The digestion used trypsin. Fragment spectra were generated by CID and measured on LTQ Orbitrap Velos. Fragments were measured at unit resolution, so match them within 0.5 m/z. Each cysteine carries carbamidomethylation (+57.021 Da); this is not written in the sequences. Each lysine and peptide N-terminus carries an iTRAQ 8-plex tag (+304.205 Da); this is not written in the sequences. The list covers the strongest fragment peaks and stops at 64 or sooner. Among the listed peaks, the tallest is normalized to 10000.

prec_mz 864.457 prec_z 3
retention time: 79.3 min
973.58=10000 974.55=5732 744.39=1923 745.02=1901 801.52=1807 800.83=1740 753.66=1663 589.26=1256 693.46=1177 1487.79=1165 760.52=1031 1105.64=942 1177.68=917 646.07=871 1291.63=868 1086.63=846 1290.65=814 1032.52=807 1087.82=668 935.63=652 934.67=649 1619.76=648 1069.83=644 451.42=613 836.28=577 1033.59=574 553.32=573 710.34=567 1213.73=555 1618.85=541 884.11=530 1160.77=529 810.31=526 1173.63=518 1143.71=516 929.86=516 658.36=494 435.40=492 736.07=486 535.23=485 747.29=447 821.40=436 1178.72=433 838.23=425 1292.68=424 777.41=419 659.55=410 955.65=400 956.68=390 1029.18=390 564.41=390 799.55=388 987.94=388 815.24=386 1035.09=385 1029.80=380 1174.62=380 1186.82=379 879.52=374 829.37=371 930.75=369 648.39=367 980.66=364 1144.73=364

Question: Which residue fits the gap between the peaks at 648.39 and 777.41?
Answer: The gap comes to 129.02. The residue that fits is glutamate (E), residue mass 129.04.

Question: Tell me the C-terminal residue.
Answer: R (arginine).

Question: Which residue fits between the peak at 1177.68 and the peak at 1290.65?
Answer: Here the gap is 112.97, a match for leucine or isoleucine (L/I) with its residue mass of 113.08.

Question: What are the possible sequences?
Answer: QLDVSSNELQSLPVELCSLR
Certainty: 99%
Alternatives: none found

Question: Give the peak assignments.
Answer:
535.23: y4
589.26: b8²⁺
646.07: b9²⁺
648.39: y5
744.39: b11-H2O²⁺
753.66: b11²⁺
760.52: b4
777.41: y6
934.67: b6
955.65: y8-H2O
973.58: y8
974.55: y8+i
1029.18: b16²⁺
1086.63: y9
1087.82: y9+i
1143.71: b18-H2O²⁺
1173.63: y10
1174.62: y10+i
1177.68: b8
1178.72: b8+i
1290.65: b9
1487.79: b11-H2O
1618.85: b12
1619.76: b12+i

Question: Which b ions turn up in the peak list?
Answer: b4, b6, b8, b9, b11, b12 and b16.

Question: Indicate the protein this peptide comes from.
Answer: Leucine rich repeats and calponin homology domain containing 4 (Sap25, A0A8I6AJ79, Rattus norvegicus), residues 265 to 284; number of other genes with the same peptide: 1.

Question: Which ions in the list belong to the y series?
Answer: y4, y5, y6, y8, y9 and y10.